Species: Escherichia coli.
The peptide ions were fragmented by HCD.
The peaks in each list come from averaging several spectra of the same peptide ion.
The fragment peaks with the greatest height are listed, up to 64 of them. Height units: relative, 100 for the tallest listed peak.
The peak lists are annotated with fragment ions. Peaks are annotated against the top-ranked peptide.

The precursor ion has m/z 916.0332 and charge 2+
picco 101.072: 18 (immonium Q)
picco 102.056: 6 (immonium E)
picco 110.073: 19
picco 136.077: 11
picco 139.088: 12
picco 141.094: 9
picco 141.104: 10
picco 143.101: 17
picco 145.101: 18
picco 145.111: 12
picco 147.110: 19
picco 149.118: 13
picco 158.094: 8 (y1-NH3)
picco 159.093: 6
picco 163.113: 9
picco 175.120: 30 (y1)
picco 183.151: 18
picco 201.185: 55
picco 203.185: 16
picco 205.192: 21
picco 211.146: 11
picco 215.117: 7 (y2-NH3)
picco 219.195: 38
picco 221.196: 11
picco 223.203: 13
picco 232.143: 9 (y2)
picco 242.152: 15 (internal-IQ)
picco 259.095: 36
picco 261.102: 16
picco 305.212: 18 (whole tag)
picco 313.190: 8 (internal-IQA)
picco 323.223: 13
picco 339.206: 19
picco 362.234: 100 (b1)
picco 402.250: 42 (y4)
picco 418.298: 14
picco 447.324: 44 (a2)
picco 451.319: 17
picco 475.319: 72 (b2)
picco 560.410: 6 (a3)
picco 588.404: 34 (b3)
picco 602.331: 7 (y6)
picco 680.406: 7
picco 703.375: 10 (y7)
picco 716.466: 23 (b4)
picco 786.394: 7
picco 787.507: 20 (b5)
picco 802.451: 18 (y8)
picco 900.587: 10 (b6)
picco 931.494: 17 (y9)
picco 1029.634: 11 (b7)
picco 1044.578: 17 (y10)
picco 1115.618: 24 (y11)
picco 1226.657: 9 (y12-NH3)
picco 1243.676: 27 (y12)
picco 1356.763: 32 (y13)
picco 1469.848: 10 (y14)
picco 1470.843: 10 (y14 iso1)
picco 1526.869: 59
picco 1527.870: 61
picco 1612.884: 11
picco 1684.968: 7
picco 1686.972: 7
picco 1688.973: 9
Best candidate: [iTRAQ8plex]-GIIQAIEVTAEGIGR
Estimated confidence: 99%
PTMs: an iTRAQ 8-plex tag on the N-terminus | Calculated mass: 1830.0518 Da | Explained intensity: 52% | Bond coverage: 12 of 14 | Protein's organism: Escherichia coli